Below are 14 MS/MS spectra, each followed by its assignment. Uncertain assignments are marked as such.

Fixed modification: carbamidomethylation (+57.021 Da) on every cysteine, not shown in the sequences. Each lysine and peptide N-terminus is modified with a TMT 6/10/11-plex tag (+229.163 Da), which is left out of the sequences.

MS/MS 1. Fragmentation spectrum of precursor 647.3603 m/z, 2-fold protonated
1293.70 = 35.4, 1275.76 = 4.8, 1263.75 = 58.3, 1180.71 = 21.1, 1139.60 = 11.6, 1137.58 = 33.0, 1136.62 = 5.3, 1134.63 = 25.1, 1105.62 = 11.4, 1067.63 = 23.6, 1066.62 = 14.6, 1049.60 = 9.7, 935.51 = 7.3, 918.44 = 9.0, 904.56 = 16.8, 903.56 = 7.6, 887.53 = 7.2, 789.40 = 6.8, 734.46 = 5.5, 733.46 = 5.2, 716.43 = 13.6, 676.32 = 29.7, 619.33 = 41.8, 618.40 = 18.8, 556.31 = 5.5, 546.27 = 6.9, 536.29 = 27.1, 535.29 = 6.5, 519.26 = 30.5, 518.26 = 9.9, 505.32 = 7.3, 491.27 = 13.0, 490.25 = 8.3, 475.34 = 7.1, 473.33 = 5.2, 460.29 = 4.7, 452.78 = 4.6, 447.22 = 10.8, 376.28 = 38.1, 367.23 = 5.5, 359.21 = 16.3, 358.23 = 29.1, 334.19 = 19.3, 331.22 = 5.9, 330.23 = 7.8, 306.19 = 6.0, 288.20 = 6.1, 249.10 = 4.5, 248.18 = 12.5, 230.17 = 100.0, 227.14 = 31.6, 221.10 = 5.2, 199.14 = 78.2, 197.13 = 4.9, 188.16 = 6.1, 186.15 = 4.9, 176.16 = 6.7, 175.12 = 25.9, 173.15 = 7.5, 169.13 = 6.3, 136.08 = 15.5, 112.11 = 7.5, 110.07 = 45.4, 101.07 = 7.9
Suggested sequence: EMGEIEK
Confidence in the match: 0.40
Other possibilities: EMADLEK (confidence 0.20); none of these (confidence 0.40)
More than one peptide fits the precursor and some of the fragments.
Fragment annotation, assuming the first: 230.17: intact tag | 376.28: y1 | 676.32: b4 | 618.40: y3 | 359.21: b1 | 918.44: b6 | 490.25: b2 | 935.51: y6 | 505.32: y2 | 789.40: b5 | 331.22: a1

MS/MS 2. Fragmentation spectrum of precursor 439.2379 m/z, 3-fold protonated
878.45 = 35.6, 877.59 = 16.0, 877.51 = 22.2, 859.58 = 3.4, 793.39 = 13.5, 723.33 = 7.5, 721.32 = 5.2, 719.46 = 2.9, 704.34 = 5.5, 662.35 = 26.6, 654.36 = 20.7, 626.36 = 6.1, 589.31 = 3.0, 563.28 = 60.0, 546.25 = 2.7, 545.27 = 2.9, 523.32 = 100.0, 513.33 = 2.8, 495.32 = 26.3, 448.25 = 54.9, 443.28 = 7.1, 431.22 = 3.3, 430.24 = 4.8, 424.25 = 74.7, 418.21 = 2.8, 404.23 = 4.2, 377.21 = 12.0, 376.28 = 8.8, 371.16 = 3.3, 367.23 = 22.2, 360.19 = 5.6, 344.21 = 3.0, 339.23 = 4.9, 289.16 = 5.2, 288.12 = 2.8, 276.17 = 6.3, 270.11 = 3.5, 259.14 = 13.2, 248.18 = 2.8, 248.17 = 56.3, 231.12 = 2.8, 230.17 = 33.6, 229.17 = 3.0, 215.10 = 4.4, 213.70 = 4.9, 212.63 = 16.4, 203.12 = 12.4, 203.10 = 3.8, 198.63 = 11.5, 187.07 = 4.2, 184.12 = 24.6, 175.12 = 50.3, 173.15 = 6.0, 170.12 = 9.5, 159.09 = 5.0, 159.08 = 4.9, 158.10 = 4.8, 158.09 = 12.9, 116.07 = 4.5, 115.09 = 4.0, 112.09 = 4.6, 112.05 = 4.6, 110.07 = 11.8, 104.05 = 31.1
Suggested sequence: HGVMVDATTR
Confidence in the match: 0.99
PTMs: only the fixed ones
Elemental formula: C52[13C]4H95N16[15N]O17S
Precursor error: +0.1 ppm
Intensity explained: 73%
Order not shown by the fragments: none
Fragment annotation: 523.32: b3 | 424.25: b2 | 563.28: y5 | 448.25: y4 | 175.12: y1 | 230.17: intact tag | 104.05: immonium M | 662.35: y6 | 495.32: a3 | 184.12: b1 2+ | 367.23: b1 | 654.36: b4 | 212.63: b2 2+ | 793.39: y7 | 259.14: y2-NH3 | 158.09: y1-NH3 | 203.12: int VM-CO | 377.21: y3 | 110.07: immonium H | 276.17: y2 | 626.36: a4 | 360.19: y3-NH3 | 339.23: a1 | 159.08: int DA-CO | 430.24: y4-H2O | 112.09: immonium R-NH3 | 215.10: int VD | 187.07: int DA | 203.10: int TT | 270.11: int DAT-H2O | 431.22: y4-NH3 | 545.27: y5-H2O | 288.12: int DAT | 231.12: int VM | 546.25: y5-NH3

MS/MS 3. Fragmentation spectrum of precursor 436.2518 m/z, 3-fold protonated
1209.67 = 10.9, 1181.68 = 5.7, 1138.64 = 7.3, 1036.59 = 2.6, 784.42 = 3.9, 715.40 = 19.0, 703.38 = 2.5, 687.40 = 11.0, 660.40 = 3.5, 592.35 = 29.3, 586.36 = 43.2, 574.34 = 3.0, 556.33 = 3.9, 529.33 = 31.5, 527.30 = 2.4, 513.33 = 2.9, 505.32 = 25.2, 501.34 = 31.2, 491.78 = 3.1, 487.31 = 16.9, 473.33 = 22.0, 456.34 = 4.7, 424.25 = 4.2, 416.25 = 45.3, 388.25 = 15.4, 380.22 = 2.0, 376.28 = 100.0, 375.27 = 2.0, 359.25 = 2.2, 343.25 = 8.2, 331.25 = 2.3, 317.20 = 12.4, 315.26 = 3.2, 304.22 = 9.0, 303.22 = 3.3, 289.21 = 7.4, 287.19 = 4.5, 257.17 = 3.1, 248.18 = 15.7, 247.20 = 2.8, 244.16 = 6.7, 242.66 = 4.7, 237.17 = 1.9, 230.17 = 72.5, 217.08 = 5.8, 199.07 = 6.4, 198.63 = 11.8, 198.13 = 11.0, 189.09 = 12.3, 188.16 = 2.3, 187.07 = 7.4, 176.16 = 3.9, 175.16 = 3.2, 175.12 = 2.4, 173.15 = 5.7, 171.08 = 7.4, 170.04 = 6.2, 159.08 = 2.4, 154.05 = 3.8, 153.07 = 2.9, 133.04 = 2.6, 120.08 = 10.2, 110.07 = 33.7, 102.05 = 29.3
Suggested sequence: WLGESEK
Confidence in the match: 0.99
PTMs: only the fixed ones
Elemental formula: C54[13C]8H97N11[15N]2O17
Precursor error: +0.1 ppm
Intensity explained: 67%
Order not shown by the fragments: none
Fragment annotation: 376.28: y1 | 230.17: intact tag | 416.25: b1 | 586.36: b3 | 529.33: b2 | 501.34: a2 | 102.05: immonium E | 592.35: y3 | 505.32: y2 | 715.40: b4 | 487.31: y2-H2O | 388.25: a1 | 189.09: int ES-CO | 687.40: a4 | 187.07: int GE | 244.16: y2-H2O 2+ | 199.07: int ES-H2O | 217.08: int ES | 784.42: b5-H2O | 574.34: y3-H2O | 703.38: y4-H2O | 159.08: int GE-CO | 359.25: y1-NH3

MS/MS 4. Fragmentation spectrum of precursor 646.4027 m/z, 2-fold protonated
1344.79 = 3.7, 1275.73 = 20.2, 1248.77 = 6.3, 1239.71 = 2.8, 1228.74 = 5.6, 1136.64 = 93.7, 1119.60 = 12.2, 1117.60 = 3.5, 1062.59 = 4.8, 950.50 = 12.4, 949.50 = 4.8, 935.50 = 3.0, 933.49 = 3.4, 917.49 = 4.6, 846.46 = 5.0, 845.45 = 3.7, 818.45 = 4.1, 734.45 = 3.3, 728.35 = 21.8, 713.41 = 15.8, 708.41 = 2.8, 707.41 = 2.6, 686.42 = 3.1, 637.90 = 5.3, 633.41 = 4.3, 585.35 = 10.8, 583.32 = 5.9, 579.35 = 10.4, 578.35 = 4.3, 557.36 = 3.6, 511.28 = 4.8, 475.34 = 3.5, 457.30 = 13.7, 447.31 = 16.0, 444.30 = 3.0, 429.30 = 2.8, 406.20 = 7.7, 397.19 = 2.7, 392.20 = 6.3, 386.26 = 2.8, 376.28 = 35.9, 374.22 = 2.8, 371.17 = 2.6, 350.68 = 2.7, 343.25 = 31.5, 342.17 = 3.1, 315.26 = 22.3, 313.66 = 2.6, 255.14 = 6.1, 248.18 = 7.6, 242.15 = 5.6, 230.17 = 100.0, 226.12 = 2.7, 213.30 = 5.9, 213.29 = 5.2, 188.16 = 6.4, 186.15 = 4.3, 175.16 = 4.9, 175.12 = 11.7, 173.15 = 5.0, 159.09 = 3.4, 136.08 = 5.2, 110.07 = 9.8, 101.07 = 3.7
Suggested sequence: LTNTGTVK
Confidence in the match: 0.98
PTMs: only the fixed ones
Elemental formula: C51[13C]8H104N12[15N]2O17
Precursor error: -0.3 ppm
Intensity explained: 33%
Order not shown by the fragments: G5-T6
Fragment annotation: 230.17: intact tag | 376.28: y1 | 343.25: b1 | 315.26: a1 | 637.90: parent-NH3 2+ | 633.41: y4 | 475.34: y2 | 734.45: y5 | 444.30: b2

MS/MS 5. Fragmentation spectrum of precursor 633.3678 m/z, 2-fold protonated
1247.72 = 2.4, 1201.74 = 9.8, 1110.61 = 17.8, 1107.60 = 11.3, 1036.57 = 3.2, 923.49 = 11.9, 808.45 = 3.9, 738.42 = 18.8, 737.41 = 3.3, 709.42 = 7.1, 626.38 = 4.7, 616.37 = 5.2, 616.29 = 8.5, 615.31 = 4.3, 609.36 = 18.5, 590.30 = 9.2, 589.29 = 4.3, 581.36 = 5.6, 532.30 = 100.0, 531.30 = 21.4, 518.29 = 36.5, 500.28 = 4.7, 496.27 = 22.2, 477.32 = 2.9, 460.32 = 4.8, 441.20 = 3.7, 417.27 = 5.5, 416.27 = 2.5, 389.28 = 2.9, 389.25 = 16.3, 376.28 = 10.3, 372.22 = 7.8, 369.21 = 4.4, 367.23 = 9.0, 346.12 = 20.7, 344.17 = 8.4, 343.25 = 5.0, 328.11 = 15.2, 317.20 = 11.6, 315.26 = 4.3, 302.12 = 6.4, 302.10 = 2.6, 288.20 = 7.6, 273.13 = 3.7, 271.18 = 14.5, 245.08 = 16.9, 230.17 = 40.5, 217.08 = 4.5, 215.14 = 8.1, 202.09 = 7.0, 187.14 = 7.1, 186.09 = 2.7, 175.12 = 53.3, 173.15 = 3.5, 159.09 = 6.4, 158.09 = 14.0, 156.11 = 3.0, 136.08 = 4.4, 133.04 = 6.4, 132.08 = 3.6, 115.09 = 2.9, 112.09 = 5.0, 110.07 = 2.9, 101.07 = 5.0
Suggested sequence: IGTCQTK
Confidence in the match: 0.45
Other possibilities: LGTCQTK (confidence 0.05); none of these (confidence 0.50)
The sequence fits with Ile and with Leu.
Fragment annotation, assuming the first: 230.17: intact tag | 923.49: y6 | 376.28: y1 | 133.04: immonium C(cam) | 101.07: immonium Q | 343.25: b1 | 315.26: a1 | 477.32: y2

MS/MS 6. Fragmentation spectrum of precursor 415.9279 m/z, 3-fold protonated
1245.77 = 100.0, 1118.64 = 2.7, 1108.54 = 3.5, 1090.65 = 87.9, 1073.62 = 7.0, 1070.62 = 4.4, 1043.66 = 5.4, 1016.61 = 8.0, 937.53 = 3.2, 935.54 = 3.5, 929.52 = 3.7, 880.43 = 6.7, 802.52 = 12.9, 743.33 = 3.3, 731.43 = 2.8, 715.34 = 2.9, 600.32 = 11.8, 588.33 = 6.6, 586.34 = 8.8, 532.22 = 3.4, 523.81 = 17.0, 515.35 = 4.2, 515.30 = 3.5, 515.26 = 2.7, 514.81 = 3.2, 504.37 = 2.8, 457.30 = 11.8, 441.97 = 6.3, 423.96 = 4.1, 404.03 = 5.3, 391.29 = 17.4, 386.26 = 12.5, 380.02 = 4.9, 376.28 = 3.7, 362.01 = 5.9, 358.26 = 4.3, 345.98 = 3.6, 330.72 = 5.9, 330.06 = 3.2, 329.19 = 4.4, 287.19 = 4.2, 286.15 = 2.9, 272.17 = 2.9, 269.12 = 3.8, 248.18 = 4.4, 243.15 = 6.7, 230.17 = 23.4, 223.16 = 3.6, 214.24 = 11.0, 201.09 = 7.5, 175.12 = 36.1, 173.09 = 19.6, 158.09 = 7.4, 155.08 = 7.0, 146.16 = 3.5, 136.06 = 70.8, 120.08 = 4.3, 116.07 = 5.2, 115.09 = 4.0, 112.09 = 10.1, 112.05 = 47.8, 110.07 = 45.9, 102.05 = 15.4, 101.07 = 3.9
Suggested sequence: GVAEQKR
Confidence in the match: 0.90
PTMs: only the fixed ones
Elemental formula: C48[13C]8H98N14[15N]2O15
Precursor error: +1.0 ppm
Intensity explained: 32%
Order not shown by the fragments: Q5-K6
Fragment annotation: 1245.77: parent | 175.12: y1 | 230.17: intact tag | 102.05: immonium E | 386.26: b2 | 457.30: b3 | 112.09: immonium R-NH3 | 586.34: b4 | 158.09: y1-NH3 | 330.72: y3 2+ | 358.26: a2 | 515.35: y2-NH3 | 287.19: b1 | 101.07: immonium Q

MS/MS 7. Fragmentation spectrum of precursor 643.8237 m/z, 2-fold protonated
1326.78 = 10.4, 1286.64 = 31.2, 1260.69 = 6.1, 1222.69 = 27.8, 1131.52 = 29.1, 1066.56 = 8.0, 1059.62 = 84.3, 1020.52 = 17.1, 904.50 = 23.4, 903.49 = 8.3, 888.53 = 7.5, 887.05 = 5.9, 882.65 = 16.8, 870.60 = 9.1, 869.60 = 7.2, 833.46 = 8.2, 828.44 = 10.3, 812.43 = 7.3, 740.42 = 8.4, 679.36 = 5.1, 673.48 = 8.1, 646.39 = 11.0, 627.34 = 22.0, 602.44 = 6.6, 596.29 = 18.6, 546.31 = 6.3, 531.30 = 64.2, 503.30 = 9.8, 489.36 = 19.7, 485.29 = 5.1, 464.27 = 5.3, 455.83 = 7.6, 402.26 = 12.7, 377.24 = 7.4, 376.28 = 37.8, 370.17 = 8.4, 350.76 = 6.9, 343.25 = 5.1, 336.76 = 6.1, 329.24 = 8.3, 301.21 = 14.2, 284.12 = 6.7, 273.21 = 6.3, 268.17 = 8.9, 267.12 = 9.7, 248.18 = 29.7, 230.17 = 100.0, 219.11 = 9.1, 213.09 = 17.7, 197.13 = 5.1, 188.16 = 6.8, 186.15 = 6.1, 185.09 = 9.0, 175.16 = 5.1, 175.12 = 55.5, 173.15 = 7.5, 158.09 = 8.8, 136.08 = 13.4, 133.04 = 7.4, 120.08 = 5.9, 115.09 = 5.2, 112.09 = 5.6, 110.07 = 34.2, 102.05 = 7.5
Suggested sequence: FSYICPDR
Confidence in the match: 0.90
PTMs: only the fixed ones
Elemental formula: C55[13C]4H88N13[15N]O16S
Precursor error: +0.0 ppm
Intensity explained: 28%
Order not shown by the fragments: C5-D7
Fragment annotation: 230.17: intact tag | 175.12: y1 | 1286.64: parent | 627.34: b3 | 136.08: immonium Y | 158.09: y1-NH3 | 370.17: y3-NH3 | 740.42: b4 | 133.04: immonium C(cam) | 377.24: b1 | 120.08: immonium F | 112.09: immonium R-NH3 | 464.27: b2

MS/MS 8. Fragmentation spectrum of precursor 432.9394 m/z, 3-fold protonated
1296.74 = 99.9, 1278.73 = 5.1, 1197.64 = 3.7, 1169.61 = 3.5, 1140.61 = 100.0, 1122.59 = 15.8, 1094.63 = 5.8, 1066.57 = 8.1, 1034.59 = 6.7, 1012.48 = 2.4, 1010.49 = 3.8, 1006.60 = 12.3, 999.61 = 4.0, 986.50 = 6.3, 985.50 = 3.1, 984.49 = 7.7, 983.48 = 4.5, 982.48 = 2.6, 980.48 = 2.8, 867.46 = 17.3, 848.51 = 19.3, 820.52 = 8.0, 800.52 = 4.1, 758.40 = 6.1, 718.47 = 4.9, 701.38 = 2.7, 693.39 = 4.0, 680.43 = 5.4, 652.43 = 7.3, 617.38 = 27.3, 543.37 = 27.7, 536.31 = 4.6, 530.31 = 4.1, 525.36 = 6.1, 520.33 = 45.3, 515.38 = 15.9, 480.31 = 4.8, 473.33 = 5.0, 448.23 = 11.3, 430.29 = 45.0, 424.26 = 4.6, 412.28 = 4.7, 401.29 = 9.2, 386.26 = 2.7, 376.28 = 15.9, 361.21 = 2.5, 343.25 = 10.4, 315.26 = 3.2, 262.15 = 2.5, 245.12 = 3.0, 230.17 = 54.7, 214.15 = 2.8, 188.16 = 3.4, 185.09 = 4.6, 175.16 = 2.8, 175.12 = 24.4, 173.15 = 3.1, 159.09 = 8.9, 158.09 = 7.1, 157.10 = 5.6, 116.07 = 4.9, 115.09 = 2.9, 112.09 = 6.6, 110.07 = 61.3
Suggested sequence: IHLGSSPK
Confidence in the match: 0.55
Other possibilities: IHLSGSPK (confidence 0.05); none of these (confidence 0.40)
These differ by one swap of neighbours.
Fragment annotation, assuming the first: 110.07: immonium H | 230.17: intact tag | 376.28: y1 | 343.25: b1 | 473.33: y2 | 480.31: b2 | 315.26: a1

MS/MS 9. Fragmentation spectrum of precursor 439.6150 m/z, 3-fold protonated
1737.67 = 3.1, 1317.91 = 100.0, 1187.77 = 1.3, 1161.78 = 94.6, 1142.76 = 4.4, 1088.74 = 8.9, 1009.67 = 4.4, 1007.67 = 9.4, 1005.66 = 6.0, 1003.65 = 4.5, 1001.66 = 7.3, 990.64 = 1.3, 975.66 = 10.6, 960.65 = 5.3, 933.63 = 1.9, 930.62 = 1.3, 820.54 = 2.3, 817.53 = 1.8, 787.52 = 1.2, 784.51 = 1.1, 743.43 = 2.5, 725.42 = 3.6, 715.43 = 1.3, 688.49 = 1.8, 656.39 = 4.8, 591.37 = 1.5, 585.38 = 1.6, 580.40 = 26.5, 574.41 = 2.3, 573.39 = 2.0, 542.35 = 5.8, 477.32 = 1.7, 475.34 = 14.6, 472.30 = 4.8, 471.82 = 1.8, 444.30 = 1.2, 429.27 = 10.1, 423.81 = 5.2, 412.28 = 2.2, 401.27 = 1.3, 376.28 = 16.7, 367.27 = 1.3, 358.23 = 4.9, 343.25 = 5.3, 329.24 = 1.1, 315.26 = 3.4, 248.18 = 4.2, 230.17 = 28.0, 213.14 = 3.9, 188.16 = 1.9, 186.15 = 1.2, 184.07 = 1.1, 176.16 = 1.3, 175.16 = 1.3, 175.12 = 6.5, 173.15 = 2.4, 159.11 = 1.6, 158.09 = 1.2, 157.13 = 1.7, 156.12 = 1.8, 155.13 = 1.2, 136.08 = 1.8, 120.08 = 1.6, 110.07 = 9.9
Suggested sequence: QALNSVVK
Confidence in the match: 0.90
PTMs: only the fixed ones
Elemental formula: C53[13C]8H107N13[15N]2O16
Precursor error: +0.2 ppm
Intensity explained: 20%
Order not shown by the fragments: none
Fragment annotation: 230.17: intact tag | 376.28: y1 | 475.34: y2 | 429.27: b2 | 542.35: b3 | 358.23: b1 | 656.39: b4 | 725.42: b5-H2O | 743.43: b5 | 574.41: y3 | 401.27: a2 | 715.43: a5

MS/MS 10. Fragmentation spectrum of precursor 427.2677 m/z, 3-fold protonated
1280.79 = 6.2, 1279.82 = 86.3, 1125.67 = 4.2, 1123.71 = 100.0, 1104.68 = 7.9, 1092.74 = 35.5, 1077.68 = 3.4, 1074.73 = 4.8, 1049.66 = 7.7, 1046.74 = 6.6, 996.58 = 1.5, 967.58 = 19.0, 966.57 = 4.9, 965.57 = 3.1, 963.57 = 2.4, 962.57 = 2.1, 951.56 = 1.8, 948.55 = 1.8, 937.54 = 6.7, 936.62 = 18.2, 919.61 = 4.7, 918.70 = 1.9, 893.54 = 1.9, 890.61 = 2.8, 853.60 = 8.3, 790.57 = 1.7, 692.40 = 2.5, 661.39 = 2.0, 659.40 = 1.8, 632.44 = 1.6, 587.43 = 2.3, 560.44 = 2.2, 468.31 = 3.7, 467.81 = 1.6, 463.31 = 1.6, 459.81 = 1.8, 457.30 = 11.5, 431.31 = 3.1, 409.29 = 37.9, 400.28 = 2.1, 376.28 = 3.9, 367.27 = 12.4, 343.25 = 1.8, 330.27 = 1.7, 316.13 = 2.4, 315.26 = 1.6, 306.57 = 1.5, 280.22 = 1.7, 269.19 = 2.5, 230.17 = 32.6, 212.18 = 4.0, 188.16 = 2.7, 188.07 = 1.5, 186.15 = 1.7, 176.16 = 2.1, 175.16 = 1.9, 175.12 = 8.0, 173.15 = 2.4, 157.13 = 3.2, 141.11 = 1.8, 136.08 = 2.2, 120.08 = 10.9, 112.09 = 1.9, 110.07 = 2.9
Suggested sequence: LGGFGSKR
Confidence in the match: 0.90
PTMs: only the fixed ones
Elemental formula: C52[13C]8H100N14[15N]2O14
Precursor error: -0.1 ppm
Intensity explained: 15%
Order not shown by the fragments: F4-G5, S6-K7
Fragment annotation: 230.17: intact tag | 457.30: b3 | 120.08: immonium F | 175.12: y1 | 937.54: y7 | 400.28: b2 | 661.39: b5 | 112.09: immonium R-NH3 | 343.25: b1 | 659.40: y4-NH3 | 315.26: a1

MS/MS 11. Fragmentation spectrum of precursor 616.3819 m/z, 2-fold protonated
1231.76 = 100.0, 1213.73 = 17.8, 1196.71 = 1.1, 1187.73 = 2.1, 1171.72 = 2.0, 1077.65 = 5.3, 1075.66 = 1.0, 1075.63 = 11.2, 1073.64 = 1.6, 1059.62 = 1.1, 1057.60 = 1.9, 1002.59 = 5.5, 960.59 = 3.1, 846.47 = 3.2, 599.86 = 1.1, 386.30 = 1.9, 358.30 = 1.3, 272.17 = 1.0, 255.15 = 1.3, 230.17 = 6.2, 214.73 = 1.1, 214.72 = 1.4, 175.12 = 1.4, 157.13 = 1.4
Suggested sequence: STGGKAPR
Confidence in the match: 0.90
PTMs: only the fixed ones
Elemental formula: C47[13C]8H96N14[15N]2O15
Precursor error: +3.4 ppm
Intensity explained: 65%
Order not shown by the fragments: S1-A6
Fragment annotation: 1231.76: parent | 230.17: intact tag | 960.59: b6 | 175.12: y1 | 255.15: y2-NH3 | 272.17: y2

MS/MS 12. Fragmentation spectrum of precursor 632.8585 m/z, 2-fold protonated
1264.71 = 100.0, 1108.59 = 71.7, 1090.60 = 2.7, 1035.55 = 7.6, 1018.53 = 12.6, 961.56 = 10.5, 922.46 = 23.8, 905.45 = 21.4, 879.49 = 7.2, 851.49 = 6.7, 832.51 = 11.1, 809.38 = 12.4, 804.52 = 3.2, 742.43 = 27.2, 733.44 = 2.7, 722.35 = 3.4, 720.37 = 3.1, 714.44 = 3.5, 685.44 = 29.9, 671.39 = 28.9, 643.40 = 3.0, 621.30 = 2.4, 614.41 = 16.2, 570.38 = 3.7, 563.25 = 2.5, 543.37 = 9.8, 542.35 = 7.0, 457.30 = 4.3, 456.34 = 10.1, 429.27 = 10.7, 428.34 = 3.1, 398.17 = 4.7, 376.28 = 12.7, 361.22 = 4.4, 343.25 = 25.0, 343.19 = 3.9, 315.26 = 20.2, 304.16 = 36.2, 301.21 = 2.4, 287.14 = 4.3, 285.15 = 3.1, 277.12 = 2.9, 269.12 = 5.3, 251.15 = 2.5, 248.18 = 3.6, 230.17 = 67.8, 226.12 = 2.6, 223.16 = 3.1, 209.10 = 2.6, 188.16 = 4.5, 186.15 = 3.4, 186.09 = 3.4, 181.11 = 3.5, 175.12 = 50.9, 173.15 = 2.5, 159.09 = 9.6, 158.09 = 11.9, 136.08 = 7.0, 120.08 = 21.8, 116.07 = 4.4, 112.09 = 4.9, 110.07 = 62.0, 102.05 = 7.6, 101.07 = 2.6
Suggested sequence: IISAAFEER
Confidence in the match: 0.99
PTMs: only the fixed ones
Elemental formula: C54[13C]4H94N13[15N]O17
Precursor error: -0.1 ppm
Intensity explained: 56%
Order not shown by the fragments: none
Fragment annotation: 1264.71: parent | 230.17: intact tag | 175.12: y1 | 304.16: y2 | 685.44: b5 | 343.25: b1 | 922.46: y8 | 120.08: immonium F | 315.26: a1 | 614.41: b4 | 809.38: y7 | 158.09: y1-NH3 | 832.51: b6 | 961.56: b7 | 456.34: b2 | 543.37: b3 | 102.05: immonium E | 112.09: immonium R-NH3 | 287.14: y2-NH3 | 722.35: y6 | 804.52: a6 | 428.34: a2 | 1090.60: b8 | 563.25: y4-NH3

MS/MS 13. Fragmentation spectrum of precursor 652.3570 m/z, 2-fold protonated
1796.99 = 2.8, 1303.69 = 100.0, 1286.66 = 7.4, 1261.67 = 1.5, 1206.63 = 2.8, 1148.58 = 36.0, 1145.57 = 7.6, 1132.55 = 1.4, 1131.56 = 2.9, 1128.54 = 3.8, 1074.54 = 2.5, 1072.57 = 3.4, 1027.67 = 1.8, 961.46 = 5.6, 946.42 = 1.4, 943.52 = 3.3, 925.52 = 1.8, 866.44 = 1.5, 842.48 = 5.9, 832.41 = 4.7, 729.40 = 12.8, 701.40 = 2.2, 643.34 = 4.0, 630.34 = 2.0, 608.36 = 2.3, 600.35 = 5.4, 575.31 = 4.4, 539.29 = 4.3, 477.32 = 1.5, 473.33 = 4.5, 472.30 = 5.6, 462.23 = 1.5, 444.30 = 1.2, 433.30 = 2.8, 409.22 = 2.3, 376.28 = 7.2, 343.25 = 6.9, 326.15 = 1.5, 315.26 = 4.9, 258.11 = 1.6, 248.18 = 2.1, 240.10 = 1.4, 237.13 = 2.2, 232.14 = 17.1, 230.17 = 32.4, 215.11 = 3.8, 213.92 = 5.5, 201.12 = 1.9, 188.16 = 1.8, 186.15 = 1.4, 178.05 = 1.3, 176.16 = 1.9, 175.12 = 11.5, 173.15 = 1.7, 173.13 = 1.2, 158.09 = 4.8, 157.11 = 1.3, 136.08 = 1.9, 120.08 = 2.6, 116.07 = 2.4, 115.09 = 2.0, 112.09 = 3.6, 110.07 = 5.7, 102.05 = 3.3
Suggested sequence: LEQELTEGR
Confidence in the match: 0.99
PTMs: only the fixed ones
Elemental formula: C52[13C]4H95N14[15N]O20
Precursor error: +0.9 ppm
Intensity explained: 39%
Order not shown by the fragments: none
Fragment annotation: 230.17: intact tag | 232.14: y2 | 729.40: b4 | 175.12: y1 | 343.25: b1 | 842.48: b5 | 961.46: y8 | 472.30: b2 | 600.35: b3 | 315.26: a1 | 158.09: y1-NH3 | 832.41: y7 | 575.31: y5 | 643.34: parent-H2O 2+ | 215.11: y2-NH3 | 112.09: immonium R-NH3 | 1072.57: b7 | 102.05: immonium E | 943.52: b6 | 701.40: a4 | 925.52: b6-H2O | 462.23: y4 | 157.11: y1-H2O | 444.30: a2

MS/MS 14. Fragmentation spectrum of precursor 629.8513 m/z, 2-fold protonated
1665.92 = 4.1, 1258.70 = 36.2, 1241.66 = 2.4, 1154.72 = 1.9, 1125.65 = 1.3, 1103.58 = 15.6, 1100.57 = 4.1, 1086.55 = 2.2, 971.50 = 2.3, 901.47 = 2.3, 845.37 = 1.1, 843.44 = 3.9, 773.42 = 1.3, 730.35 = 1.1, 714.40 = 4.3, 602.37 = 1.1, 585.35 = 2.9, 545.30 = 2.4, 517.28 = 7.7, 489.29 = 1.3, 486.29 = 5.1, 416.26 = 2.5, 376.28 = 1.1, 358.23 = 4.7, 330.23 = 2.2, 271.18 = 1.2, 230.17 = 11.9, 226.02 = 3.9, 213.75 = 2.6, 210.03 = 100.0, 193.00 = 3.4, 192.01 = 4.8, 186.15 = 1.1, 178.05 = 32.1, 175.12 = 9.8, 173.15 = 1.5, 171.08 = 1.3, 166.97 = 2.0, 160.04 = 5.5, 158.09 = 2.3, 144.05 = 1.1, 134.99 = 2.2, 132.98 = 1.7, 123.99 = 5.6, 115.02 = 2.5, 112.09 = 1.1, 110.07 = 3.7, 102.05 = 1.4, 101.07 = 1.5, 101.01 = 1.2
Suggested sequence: QLNEELQR
Confidence in the match: 0.75
Other possibilities: QLNEEQLR (confidence 0.10); none of these (confidence 0.15)
These differ by one swap of neighbours.
Fragment annotation, assuming the first: 1258.70: parent | 230.17: intact tag | 175.12: y1 | 358.23: b1 | 714.40: b4 | 843.44: b5 | 585.35: b3 | 416.26: y3 | 545.30: y4 | 901.47: y7 | 158.09: y1-NH3 | 330.23: a1 | 101.07: immonium Q | 102.05: immonium E | 112.09: immonium R-NH3

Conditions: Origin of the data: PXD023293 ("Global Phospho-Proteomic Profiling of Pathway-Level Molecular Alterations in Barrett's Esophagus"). Sample from Homo sapiens. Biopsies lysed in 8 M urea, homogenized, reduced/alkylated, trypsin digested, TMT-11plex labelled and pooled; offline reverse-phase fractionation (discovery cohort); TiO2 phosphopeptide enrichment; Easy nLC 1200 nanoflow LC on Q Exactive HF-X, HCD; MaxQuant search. Digestion: trypsin. Instrument: Q Exactive HF-X. Fragments with a clear isotope pattern were recalculated as singly charged ions.